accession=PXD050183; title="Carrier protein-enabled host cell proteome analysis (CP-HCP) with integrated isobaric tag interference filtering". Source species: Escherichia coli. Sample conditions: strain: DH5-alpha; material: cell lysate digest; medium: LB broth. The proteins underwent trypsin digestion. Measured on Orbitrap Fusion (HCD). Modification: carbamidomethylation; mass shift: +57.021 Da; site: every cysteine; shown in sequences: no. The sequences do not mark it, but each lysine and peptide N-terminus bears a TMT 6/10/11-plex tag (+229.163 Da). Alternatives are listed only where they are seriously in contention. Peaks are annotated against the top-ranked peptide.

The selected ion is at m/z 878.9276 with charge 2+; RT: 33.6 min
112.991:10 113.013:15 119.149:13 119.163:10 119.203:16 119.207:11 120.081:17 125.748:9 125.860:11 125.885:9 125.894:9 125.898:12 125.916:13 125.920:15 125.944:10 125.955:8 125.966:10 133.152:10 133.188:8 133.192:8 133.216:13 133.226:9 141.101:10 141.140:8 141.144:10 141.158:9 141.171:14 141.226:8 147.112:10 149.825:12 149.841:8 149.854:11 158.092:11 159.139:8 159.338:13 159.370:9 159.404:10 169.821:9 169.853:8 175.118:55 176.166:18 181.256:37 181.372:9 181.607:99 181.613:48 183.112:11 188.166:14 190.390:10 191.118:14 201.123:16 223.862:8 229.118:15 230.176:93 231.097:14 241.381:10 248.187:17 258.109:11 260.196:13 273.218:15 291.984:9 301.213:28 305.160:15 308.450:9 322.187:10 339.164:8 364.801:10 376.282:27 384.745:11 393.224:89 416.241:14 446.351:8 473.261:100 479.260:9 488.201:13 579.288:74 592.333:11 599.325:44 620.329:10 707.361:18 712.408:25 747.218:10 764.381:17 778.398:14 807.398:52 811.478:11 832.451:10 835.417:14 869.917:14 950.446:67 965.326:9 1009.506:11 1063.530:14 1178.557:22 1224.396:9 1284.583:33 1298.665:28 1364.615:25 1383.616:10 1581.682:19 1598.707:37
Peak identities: [(120.08, "imm F"), (158.09, "y1-NH3"), (175.12, "y1"), (258.11, "int ADA"), (301.21, "b1"), (305.16, "y2-NH3"), (322.19, "y2"), (393.22, "y3"), (473.26, "b3"), (579.29, "y5"), (592.33, "a4"), (620.33, "b4"), (707.36, "b5"), (764.38, "b6"), (807.40, "y7"), (835.42, "b7"), (869.92, "precursor-H2O++"), (950.45, "b8"), (1063.53, "b9"), (1178.56, "b10"), (1284.58, "y12"), (1364.62, "b12")]
Leading candidate: AGDFSGADIDADAFR, probability 0.99
Modified residues: only the fixed ones | Calculated mass: 1755.8267 Da | Mass error: +7.9 ppm | Backbone bonds with an ion: 12 of 14 | Source protein: Protein AsmA (asmA, P28249) | Organism: Escherichia coli | Cleavage: one end was not made by the enzyme